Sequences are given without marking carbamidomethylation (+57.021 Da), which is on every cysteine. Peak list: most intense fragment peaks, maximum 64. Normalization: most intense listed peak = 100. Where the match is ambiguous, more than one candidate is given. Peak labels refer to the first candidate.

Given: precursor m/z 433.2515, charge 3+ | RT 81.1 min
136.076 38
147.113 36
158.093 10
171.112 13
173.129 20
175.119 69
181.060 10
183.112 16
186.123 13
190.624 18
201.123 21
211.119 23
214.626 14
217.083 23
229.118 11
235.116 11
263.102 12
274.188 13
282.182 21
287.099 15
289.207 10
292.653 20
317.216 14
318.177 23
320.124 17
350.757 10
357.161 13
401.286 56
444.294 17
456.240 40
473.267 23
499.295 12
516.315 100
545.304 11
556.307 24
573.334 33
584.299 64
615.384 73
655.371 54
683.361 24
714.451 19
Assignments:
y1-NH3	158.09
y1	175.12
internal-DL-CO	201.12
b2-NH3	211.12
internal-DL	229.12
b5^2	292.65
internal-PMQ	357.16
y3	401.29
b4	456.24
y4	516.32
a5	556.31
b5	584.30
y5	615.38
a6	655.37
b6	683.36
y6	714.45
Call: ARPMQVVDLLR
Certainty: very strong, 99%
Runners-up: none
Molecular formula: C56H100N18O15S | Monoisotopic mass: 1296.7336 Da | Error: -0.7 ppm | Backbone bonds with an ion: 6 of 10 | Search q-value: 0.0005 | From protein: Beta-lactamase family protein (Rmet_5786, Q1LB31) | Species: Cupriavidus metallidurans | Neutral mass: 1296.733 Da | Peptide ends: one end was not made by the enzyme | Residues the ladder does not order: A1-M4

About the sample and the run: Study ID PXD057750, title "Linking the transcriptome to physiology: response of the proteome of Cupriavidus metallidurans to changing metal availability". The sample analysed here came from Cupriavidus metallidurans CH34. Recorded for this sample: medium: Tris-buffered mineral salt medium with sodium gluconate. Protease: trypsin. The instrument in this experiment was Orbitrap Exploris 480; ions were fragmented by HCD.